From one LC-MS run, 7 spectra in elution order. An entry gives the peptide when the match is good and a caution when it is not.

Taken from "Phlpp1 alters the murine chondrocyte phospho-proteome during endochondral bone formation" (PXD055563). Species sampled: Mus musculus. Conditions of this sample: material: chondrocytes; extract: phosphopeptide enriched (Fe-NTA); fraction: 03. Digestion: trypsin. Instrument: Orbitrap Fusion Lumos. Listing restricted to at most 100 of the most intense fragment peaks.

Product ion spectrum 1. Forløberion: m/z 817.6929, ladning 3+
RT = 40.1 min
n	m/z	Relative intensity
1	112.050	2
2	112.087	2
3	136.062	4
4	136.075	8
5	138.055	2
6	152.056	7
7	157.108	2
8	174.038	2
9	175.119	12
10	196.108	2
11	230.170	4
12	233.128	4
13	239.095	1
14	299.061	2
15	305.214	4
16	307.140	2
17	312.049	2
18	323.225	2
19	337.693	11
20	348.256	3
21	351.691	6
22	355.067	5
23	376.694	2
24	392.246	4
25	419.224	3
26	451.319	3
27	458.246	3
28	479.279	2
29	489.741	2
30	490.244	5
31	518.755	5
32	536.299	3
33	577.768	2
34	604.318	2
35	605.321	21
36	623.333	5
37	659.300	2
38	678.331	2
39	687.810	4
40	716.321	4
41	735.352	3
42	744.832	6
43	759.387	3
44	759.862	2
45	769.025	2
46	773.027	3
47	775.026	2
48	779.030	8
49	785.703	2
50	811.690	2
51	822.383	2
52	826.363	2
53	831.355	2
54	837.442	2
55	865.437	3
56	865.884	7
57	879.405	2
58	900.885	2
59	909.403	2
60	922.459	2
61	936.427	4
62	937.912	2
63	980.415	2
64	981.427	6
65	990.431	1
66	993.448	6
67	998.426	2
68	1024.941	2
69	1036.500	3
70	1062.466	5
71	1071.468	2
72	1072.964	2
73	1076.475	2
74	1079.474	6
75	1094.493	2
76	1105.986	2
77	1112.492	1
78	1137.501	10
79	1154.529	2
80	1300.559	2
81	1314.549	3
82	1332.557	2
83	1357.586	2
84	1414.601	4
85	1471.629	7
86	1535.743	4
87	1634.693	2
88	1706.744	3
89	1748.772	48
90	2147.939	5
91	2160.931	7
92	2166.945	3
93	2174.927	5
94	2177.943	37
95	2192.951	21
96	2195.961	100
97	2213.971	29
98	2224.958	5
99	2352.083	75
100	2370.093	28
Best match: (tmtpro)-SSGS(ph)PYGGGYGSGGGSGGYGSRR
Confidence: very high, 99%
Formula: C92[13C]7H149N30[15N]2O39P
Mass error: -0.2 ppm
Cleavages seen: 12 of 22
Precursor neutral mass: 2450.057 Da
Assignments: 175.12 (y(1)) | 376.69 (y(7)++) | 1154.53 (y(13)) | 577.77 (y(13)++) | 659.30 (y(14)++) | 687.81 (y(15)++) | 716.32 (y(16)++) | 744.83 (y(17)++) | 826.36 (y(18)++) | 1748.77 (y(19)) | 392.25 (b(1)) | 479.28 (b(2)) | 536.30 (b(3)) | 157.11 (y(1)-H2O) | 458.25 (y(4)-NH3) | 678.33 (y(6)-NH3) | 735.35 (y(7)-NH3) | 822.38 (y(8)-NH3) | 879.41 (y(9)-NH3) | 936.43 (y(10)-NH3) | 993.45 (y(11)-NH3) | 1137.50 (y(13)-NH3) | 1300.56 (y(14)-NH3) | 1357.59 (y(15)-NH3) | 1414.60 (y(16)-NH3) | 1471.63 (y(17)-NH3) | 1634.69 (y(18)-NH3) | 865.88 (y(19)-H2O++) | 909.40 (y(20)-H3PO4++) | 937.91 (y(21)-H3PO4++) | 981.43 (y(22)-H3PO4++) | 605.32 (b(4)-H3PO4) | 865.44 (b(6)-H3PO4) | 922.46 (b(7)-H3PO4) | 1036.50 (b(9)-H3PO4) | 811.69 (prec-H2O+++) | 112.09 (imm. R-NH3) | 136.08 (imm. Y) | 305.21 (whole tag)

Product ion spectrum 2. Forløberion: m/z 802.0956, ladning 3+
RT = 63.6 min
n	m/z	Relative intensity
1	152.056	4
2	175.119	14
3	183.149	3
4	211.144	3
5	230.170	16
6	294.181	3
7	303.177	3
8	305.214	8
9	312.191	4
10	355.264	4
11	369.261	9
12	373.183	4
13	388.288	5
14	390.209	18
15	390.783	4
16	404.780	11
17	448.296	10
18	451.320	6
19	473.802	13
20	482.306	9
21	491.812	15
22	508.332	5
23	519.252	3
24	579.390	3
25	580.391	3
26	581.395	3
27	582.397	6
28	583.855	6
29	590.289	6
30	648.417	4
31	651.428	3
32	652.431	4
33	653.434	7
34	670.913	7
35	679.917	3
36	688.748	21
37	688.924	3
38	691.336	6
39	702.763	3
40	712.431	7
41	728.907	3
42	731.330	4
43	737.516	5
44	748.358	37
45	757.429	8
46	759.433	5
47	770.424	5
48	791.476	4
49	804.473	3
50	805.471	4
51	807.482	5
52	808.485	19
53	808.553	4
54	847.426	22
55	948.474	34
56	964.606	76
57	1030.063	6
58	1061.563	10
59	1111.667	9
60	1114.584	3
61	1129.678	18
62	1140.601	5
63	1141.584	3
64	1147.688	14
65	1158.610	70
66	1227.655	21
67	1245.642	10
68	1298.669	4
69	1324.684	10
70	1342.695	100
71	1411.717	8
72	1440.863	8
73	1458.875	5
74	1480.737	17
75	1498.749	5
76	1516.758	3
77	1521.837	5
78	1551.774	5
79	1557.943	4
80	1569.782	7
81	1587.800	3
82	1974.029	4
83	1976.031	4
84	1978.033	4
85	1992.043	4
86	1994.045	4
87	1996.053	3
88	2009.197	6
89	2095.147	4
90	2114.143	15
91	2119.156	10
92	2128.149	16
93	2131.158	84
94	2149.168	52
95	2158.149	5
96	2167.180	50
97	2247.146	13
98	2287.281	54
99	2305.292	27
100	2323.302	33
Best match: (tmtpro)-K(tmtpro)ASS(ph)PSPLTVGTAESQR
Confidence: high, 90%
Could also be: (tmtpro)-K(tmtpro)ASSPS(ph)PLTVGTAESQR (very low, 5%)
Positional isomers that this scan does not fully resolve.
Formula: C87[13C]14H173N24[15N]4O36P
Mass error: -0.3 ppm
Cleavages seen: 16 of 16
Taxon: Mus musculus
Precursor neutral mass: 2403.265 Da
Assignments (top candidate): 175.12 (y(1)) | 303.18 (y(2)) | 390.21 (y(3)) | 519.25 (y(4)) | 590.29 (y(5)) | 691.34 (y(6)) | 748.36 (y(7)) | 847.43 (y(8)) | 948.47 (y(9)) | 1061.56 (y(10)) | 1158.61 (y(11)) | 1245.64 (y(12)) | 1342.70 (y(13)) | 737.52 (b(1)) | 369.26 (b(1)++) | 808.55 (b(2)) | 404.78 (b(2)++) | 448.30 (b(3)++) | 728.91 (b(8)++) | 373.18 (y(3)-NH3) | 731.33 (y(7)-NH3) | 1140.60 (y(11)-H2O) | 1141.58 (y(11)-NH3) | 1324.68 (y(13)-H2O) | 1411.72 (y(14)-H3PO4) | 1498.75 (y(15)-H3PO4) | 1569.78 (y(16)-H3PO4) | 964.61 (b(4)-H3PO4) | 679.92 (b(8)-H3PO4++) | 770.42 (b(9)-H2O++) | 808.49 (b(11)-H3PO4++) | 183.15 (internal-PL-CO) | 211.14 (internal-PL) | 294.18 (internal-PLT-H2O) | 312.19 (internal-PLT) | 305.21 (whole tag)

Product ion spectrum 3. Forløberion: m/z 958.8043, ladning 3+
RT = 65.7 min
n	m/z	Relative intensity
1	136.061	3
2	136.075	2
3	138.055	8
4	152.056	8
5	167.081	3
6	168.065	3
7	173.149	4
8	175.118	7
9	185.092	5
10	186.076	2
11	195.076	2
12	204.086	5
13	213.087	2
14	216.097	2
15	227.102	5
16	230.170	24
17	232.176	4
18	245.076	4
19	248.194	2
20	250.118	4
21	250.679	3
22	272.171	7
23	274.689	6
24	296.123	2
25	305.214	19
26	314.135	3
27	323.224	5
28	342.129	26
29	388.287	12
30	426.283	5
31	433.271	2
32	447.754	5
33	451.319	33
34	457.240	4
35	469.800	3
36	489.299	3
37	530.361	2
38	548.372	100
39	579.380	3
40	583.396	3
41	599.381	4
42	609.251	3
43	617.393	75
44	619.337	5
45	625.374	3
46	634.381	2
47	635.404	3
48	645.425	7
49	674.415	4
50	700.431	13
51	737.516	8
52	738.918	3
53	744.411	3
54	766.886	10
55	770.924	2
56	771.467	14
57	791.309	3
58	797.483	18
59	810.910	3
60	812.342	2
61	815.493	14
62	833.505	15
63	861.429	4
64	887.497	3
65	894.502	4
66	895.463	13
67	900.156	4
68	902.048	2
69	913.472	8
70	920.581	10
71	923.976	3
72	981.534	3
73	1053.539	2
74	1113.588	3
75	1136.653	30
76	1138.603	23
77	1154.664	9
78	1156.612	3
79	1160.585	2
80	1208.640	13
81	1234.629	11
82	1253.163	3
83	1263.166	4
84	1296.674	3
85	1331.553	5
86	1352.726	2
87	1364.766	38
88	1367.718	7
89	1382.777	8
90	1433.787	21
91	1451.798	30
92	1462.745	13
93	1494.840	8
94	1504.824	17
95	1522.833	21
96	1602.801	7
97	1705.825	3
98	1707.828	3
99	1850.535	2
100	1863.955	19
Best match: (tmtpro)-K(tmtpro)NST(ph)DLDSAPEDPTS(ph)PK(tmtpro)
Confidence: very low, 30%
Could also be: (tmtpro)-K(tmtpro)NSTDLDS(ph)APEDPTS(ph)PK(tmtpro) (very low, 30%); (tmtpro)-K(tmtpro)NS(ph)TDLDSAPEDPTS(ph)PK(tmtpro) (very low, 25%)
Positional isomers that this scan does not fully resolve.
Taxon: Mus musculus
Precursor neutral mass: 2873.391 Da
Assignments (top candidate): 451.32 (y(1)) | 548.37 (y(2)) | 274.69 (y(2)++) | 913.47 (y(5)) | 457.24 (y(5)++) | 737.52 (b(1)) | 426.28 (b(2)++) | 469.80 (b(3)++) | 1234.63 (b(5)) | 1462.75 (b(7)) | 810.91 (b(9)++) | 530.36 (y(2)-H2O) | 617.39 (y(3)-H3PO4) | 815.49 (y(5)-H3PO4) | 895.46 (y(5)-H2O) | 1156.61 (y(8)-H3PO4) | 920.58 (b(3)-H2O) | 1136.65 (b(5)-H3PO4) | 625.37 (b(6)-H3PO4++) | 1364.77 (b(7)-H3PO4) | 1451.80 (b(8)-H3PO4) | 1522.83 (b(9)-H3PO4) | 1602.80 (b(9)-H2O) | 1863.96 (b(12)-H3PO4) | 185.09 (internal-DP-CO) | 213.09 (internal-DP) | 227.10 (internal-PE) | 245.08 (internal-ED) | 296.12 (internal-DPT-H2O) | 314.14 (internal-DPT) | 342.13 (internal-PED) | 305.21 (whole tag)

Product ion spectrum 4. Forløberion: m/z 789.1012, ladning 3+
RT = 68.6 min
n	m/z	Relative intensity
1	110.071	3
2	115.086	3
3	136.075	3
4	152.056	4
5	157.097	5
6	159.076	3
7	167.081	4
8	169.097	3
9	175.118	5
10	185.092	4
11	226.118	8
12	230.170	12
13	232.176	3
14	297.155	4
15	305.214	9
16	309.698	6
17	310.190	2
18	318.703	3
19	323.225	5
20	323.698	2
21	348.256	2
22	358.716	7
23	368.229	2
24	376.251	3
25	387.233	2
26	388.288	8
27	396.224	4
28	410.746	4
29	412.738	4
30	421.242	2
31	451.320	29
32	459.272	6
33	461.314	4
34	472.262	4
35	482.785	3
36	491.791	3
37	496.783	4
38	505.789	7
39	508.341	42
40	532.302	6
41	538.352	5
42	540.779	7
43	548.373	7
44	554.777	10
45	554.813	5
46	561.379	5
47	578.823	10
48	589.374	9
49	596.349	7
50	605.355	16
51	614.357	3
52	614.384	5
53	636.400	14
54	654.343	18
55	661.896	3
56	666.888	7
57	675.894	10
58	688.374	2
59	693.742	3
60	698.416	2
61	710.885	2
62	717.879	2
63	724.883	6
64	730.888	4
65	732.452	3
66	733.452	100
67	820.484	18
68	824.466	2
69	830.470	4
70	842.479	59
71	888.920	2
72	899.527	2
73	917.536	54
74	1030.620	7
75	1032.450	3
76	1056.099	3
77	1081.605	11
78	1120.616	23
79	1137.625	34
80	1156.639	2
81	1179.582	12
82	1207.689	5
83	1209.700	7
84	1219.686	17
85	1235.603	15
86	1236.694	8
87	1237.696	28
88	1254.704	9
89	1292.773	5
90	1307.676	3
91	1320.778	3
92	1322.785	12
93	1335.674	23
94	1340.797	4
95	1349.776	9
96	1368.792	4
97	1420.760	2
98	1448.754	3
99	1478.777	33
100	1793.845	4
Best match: (tmtpro)-RGAPSS(ph)PAAGVLPSPQGK(tmtpro)
Confidence: high, 95%
Formula: C88[13C]14H172N25[15N]4O32P
Mass error: +0.2 ppm
Cleavages seen: 12 of 17
Taxon: Mus musculus
Precursor neutral mass: 2364.282 Da
Assignments: 451.32 (y(1)) | 508.34 (y(2)) | 636.40 (y(3)) | 318.70 (y(3)++) | 733.45 (y(4)) | 820.48 (y(5)) | 410.75 (y(5)++) | 917.54 (y(6)) | 459.27 (y(6)++) | 1030.62 (y(7)) | 461.31 (b(1)) | 589.37 (b(3)) | 387.23 (b(5)++) | 554.78 (b(8)++) | 1179.58 (b(9)) | 1335.67 (b(11)) | 1448.75 (b(12)) | 724.88 (b(12)++) | 310.19 (y(3)-NH3++) | 358.72 (y(4)-NH3++) | 899.53 (y(6)-H2O) | 842.48 (b(6)-H3PO4) | 505.79 (b(8)-H3PO4++) | 1081.61 (b(9)-H3PO4) | 1237.70 (b(11)-H3PO4) | 675.89 (b(12)-H3PO4++) | 561.38 (a(3)) | 1307.68 (a(11)) | 1420.76 (a(12)) | 157.10 (internal-GV) | 167.08 (internal-PS-H2O) | 169.10 (internal-AP) | 185.09 (internal-PS) | 226.12 (internal-PQ) | 297.16 (internal-PAAG) | 396.22 (internal-PAAGV) | 305.21 (whole tag)

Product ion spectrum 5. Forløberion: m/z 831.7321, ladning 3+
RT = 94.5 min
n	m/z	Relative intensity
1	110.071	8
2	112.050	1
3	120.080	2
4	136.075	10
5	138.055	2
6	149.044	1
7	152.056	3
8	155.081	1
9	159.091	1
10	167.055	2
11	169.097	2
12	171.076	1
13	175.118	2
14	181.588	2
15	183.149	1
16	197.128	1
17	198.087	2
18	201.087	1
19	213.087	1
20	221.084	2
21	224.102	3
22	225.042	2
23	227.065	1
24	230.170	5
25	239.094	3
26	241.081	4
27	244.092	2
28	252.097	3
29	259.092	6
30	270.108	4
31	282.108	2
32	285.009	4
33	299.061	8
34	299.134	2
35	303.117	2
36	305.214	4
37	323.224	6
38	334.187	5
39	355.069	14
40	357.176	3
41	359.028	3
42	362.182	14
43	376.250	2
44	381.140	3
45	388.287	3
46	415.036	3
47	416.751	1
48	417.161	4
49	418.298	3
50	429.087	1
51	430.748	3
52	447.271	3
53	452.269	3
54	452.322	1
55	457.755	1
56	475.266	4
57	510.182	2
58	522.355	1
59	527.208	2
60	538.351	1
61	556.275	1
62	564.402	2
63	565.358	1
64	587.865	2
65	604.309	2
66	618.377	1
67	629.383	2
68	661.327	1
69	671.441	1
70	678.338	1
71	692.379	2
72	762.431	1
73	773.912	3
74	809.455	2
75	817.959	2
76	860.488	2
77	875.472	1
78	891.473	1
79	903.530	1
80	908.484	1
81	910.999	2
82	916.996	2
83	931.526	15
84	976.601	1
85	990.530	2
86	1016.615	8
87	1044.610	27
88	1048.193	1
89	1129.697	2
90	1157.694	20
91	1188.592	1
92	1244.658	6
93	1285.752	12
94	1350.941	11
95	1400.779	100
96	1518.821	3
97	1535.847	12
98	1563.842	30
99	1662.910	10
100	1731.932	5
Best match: (tmtpro)-RAEAQALLQDYVS(ph)TQSAEE
Confidence: low, 45%
Could also be: (tmtpro)-RAEAQALLQDYVST(ph)QSAEE (very low, 30%); (tmtpro)-RAEAQALLQDYVSTQS(ph)AEE (very low, 20%)
Positional isomers that this scan does not fully resolve.
Precursor neutral mass: 2492.174 Da
Assignments (top candidate): 860.49 (b(5)) | 430.75 (b(5)++) | 931.53 (b(6)) | 1044.61 (b(7)) | 1157.69 (b(8)) | 1285.75 (b(9)) | 1400.78 (b(10)) | 1563.84 (b(11)) | 1662.91 (b(12)) | 259.09 (y(2)-H2O) | 417.16 (y(4)-H2O) | 457.76 (b(6)-NH3++) | 692.38 (b(10)-NH3++) | 773.91 (b(11)-NH3++) | 1731.93 (b(13)-H3PO4) | 917.00 (b(14)-H3PO4++) | 903.53 (a(6)) | 1016.62 (a(7)) | 1129.70 (a(8)) | 1535.85 (a(11)) | 201.09 (internal-AE) | 244.09 (internal-QD) | 357.18 (internal-LQD) | 136.08 (imm. Y) | 305.21 (whole tag)

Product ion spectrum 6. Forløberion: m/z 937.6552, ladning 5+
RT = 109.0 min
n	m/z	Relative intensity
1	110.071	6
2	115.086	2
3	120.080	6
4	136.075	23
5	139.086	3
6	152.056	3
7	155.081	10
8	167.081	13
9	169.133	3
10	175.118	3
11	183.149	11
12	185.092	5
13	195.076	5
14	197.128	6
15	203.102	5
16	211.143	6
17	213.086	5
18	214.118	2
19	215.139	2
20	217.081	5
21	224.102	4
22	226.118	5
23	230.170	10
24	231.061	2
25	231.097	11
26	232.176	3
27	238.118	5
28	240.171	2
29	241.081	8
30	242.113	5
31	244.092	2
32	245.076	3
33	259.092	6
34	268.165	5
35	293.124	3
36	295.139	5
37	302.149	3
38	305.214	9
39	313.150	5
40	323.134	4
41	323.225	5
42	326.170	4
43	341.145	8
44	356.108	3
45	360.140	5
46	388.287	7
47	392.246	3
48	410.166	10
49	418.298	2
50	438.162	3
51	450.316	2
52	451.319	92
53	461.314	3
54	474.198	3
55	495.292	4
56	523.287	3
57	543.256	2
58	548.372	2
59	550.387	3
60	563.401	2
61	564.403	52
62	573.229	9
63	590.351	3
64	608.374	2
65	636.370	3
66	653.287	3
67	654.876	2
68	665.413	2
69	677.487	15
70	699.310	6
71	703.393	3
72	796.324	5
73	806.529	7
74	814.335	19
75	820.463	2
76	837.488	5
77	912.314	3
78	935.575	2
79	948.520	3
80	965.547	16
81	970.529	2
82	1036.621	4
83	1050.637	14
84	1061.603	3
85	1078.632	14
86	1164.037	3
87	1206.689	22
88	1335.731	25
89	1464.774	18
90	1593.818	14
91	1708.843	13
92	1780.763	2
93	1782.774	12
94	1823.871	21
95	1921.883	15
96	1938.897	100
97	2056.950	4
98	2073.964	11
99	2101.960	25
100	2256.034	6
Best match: (tmtpro)-RTFQQIQEEEDDDYPGSYS(ph)PQDPSAGPLLTEELIK(tmtpro)
Confidence: low, 60%
Could also be: (tmtpro)-RTFQQIQEEEDDDYPGSYSPQDPS(ph)AGPLLTEELIK(tmtpro) (very low, 15%); (tmtpro)-RTFQQIQEEEDDDYPGS(ph)YSPQDPSAGPLLTEELIK(tmtpro) (very low, 15%)
Positional isomers that this scan does not fully resolve.
Taxon: Mus musculus
Precursor neutral mass: 4683.240 Da
Assignments (top candidate): 451.32 (y(1)) | 564.40 (y(2)) | 677.49 (y(3)) | 806.53 (y(4)) | 935.58 (y(5)) | 1036.62 (y(6)) | 461.31 (b(1)) | 837.49 (b(4)) | 965.55 (b(5)) | 1078.63 (b(6)) | 1206.69 (b(7)) | 1335.73 (b(8)) | 1464.77 (b(9)) | 1593.82 (b(10)) | 1708.84 (b(11)) | 1823.87 (b(12)) | 1938.90 (b(13)) | 2101.96 (b(14)) | 2256.03 (b(16)) | 820.46 (b(4)-NH3) | 948.52 (b(5)-NH3) | 1061.60 (b(6)-NH3) | 1921.88 (b(13)-NH3) | 1050.64 (a(6)) | 2073.96 (a(14)) | 155.08 (internal-PG) | 167.08 (internal-PS-H2O) | 183.15 (internal-PL-CO) | 185.09 (internal-PS) | 197.13 (internal-LT-H2O) | 203.10 (internal-TE-CO) | 211.14 (internal-PL) | 213.09 (internal-DP) | 215.14 (internal-LT) | 217.08 (internal-ED-CO) | 224.10 (internal-PGS-H2O) | 226.12 (internal-PQ) | 231.06 (internal-DD) | 231.10 (internal-TE) | 241.08 (internal-EE-H2O) | 242.11 (internal-PGS) | 244.09 (internal-QD) | 245.08 (internal-ED) | 259.09 (internal-EE) | 268.17 (internal-GPL) | 313.15 (internal-PSAG) | 341.15 (internal-PQD) | 360.14 (internal-TEE) | 523.29 (internal-PSAGPL) | 120.08 (imm. F) | 136.08 (imm. Y) | 305.21 (whole tag)

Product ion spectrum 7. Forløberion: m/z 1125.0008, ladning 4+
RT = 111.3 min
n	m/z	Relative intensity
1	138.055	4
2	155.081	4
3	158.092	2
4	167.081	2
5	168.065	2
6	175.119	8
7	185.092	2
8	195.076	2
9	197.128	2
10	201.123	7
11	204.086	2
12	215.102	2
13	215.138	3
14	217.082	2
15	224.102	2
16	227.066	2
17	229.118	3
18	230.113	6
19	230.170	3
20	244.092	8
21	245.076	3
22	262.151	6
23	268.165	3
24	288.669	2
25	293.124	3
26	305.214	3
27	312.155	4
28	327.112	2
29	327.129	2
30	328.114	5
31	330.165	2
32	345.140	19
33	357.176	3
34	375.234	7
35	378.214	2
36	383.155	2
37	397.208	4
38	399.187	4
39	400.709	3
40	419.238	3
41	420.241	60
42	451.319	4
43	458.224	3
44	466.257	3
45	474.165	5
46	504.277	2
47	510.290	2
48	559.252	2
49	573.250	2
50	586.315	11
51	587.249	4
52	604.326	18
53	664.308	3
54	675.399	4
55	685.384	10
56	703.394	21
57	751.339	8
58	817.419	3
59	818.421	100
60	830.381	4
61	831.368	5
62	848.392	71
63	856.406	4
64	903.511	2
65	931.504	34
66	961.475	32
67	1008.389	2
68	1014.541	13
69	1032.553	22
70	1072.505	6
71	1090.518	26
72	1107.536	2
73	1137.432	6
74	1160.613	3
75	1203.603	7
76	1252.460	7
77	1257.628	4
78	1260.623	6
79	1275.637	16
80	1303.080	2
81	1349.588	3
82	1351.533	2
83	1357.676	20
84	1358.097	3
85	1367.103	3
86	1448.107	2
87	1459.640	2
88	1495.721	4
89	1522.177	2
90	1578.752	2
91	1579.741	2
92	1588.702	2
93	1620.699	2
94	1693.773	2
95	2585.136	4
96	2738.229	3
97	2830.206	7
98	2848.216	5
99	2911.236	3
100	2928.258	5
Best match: (tmtpro)-DPSVDITQDLVDESEEERFDDM(ox)SS(ph)PGLELPSC(cam)ELSR
Confidence: moderate, 70%
Could also be: (tmtpro)-DPSVDITQDLVDESEEERFDDM(ox)S(ph)SPGLELPSC(cam)ELSR (very low, 15%); (tmtpro)-DPSVDITQDLVDES(ph)EEERFDDM(ox)SSPGLELPSC(cam)ELSR (very low, 10%)
Positional isomers that this scan does not fully resolve.
Taxon: Mus musculus
Precursor neutral mass: 4495.974 Da
Assignments (top candidate): 175.12 (y(1)) | 262.15 (y(2)) | 375.23 (y(3)) | 504.28 (y(4)) | 664.31 (y(5)) | 751.34 (y(6)) | 848.39 (y(7)) | 961.48 (y(8)) | 1090.52 (y(9)) | 1203.60 (y(10)) | 1260.62 (y(11)) | 1357.68 (y(12)) | 420.24 (b(1)) | 604.33 (b(3)) | 703.39 (b(4)) | 818.42 (b(5)) | 931.50 (b(6)) | 1032.55 (b(7)) | 1160.61 (b(8)) | 1275.64 (b(9)) | 158.09 (y(1)-NH3) | 830.38 (y(7)-H2O) | 831.37 (y(7)-NH3) | 1072.51 (y(9)-H2O) | 586.32 (b(3)-H2O) | 685.38 (b(4)-H2O) | 1014.54 (b(7)-H2O) | 1257.63 (b(9)-H2O) | 675.40 (a(4)) | 903.51 (a(6)) | 155.08 (internal-PG) | 167.08 (internal-PS-H2O) | 185.09 (internal-PS) | 197.13 (internal-IT-H2O) | 201.12 (internal-LS) | 215.10 (internal-VD) | 215.14 (internal-IT) | 217.08 (internal-ES) | 227.07 (internal-DE-H2O) | 229.12 (internal-DI) | 230.11 (internal-TQ) | 244.09 (internal-QD) | 245.08 (internal-DE) | 268.17 (internal-PGL) | 312.16 (internal-DIT-H2O) | 327.13 (internal-TQD-H2O) | 330.17 (internal-DIT) | 345.14 (internal-TQD) | 357.18 (internal-QDL) | 397.21 (internal-PGLE) | 399.19 (internal-PSVD) | 458.22 (internal-DITQ) | 474.17 (internal-PSC(cam)E) | 510.29 (internal-PGLEL) | 587.25 (internal-PSC(cam)EL) | 305.21 (whole tag)